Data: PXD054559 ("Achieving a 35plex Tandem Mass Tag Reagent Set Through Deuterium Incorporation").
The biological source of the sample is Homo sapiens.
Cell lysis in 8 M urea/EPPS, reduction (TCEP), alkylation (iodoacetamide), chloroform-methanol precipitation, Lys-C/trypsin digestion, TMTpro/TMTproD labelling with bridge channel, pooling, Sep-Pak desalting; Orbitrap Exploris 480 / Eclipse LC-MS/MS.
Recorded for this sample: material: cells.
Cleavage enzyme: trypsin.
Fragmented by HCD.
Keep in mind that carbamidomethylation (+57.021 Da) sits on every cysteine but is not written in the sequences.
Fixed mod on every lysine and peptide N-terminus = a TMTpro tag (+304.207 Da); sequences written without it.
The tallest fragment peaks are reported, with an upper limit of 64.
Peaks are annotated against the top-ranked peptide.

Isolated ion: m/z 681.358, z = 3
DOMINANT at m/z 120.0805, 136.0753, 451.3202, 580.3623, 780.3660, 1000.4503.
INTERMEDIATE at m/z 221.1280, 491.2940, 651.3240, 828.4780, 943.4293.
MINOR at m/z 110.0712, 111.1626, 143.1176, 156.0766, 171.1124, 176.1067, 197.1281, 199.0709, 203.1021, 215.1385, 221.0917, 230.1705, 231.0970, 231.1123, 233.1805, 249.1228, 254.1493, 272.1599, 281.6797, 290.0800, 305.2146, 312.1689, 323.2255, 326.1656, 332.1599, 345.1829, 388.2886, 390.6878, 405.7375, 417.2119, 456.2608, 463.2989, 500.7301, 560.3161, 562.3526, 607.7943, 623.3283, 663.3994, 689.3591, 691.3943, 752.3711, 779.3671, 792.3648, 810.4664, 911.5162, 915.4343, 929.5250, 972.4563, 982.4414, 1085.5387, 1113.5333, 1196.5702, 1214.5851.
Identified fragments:
* 120.0805 = imm F
* 136.0753 = imm Y
* 143.1176 = GL-CO internal
* 171.1124 = GL internal
* 197.1281 = LT-H2O internal
* 203.1021 = TE-CO internal
* 215.1385 = LT internal
* 221.0917 = YG internal
* 221.1280 = TF-CO internal
* 231.0970 = TE internal
* 231.1123 = TF-H2O internal
* 249.1228 = TF internal
* 254.1493 = GLT-H2O internal
* 272.1599 = GLT internal
* 281.6797 = y2-H2O²⁺
* 290.0800 = CE internal
* 305.2146 = intact tag
* 405.7375 = y4-H2O²⁺
* 451.3202 = y1
* 456.2608 = y5-H2O²⁺
* 463.2989 = a1
* 491.2940 = b1
* 562.3526 = y2-H2O
* 580.3623 = y2
* 623.3283 = a2
* 651.3240 = b2
* 663.3994 = y3-H2O
* 752.3711 = a3
* 780.3660 = b3
* 810.4664 = y4-H2O
* 828.4780 = y4
* 911.5162 = y5-H2O
* 915.4343 = a4
* 929.5250 = y5
* 943.4293 = b4
* 972.4563 = a5
* 982.4414 = b5-H2O
* 1000.4503 = b5
* 1085.5387 = a6
* 1113.5333 = b6
* 1196.5702 = b7-H2O
* 1214.5851 = b7
Sequences that fit:
#1 WCEYGLTFTEK | 99%
Modified residues: only the fixed ones | Elemental formula: C82[13C]14H142N16[15N]4O26S | Theoretical neutral mass: 2041.0476 Da | Explained intensity: 89% | Bonds covered: 9 of 10 | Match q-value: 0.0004 | Protein's organism: Homo sapiens | Residues the ladder does not order: F8-T9